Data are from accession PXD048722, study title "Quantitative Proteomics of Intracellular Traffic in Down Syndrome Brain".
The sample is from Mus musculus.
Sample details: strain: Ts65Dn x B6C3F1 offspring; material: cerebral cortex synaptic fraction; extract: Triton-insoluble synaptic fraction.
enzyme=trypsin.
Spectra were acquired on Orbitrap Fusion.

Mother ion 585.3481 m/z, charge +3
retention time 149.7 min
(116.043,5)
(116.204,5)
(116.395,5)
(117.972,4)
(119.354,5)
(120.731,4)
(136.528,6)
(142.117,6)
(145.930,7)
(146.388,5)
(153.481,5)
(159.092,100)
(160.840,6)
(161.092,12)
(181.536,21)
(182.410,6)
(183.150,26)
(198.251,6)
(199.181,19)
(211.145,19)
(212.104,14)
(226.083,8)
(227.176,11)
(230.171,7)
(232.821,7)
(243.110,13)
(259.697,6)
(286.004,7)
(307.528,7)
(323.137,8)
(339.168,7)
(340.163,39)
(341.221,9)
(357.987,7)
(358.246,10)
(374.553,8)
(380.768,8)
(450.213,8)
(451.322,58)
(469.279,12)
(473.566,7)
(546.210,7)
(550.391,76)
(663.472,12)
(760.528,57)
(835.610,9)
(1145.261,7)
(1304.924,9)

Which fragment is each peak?
y(1)+ 451.32, y(2)+ 550.39, y(3)+ 663.47, y(4)+ 760.53, y(4)++ 380.77, b(2)+ 227.18, b(3)+ 341.22, b(4)+ 469.28, a(2)+ 199.18, internal-PL-CO 183.15, internal-PL 211.15, internal-PN 212.10, internal-NQ 243.11, internal-NQP 340.16, W immonium 159.09

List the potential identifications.
LLNQPNQWPLVK(tmtpro) (confidence 99%)

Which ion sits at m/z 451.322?
Ion: y(1)+. m/z: 451.322. Corresponds to the last residue (K), charge 1+.

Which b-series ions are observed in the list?
b2, b3 and b4.

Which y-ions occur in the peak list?
y1, y2, y3 and y4.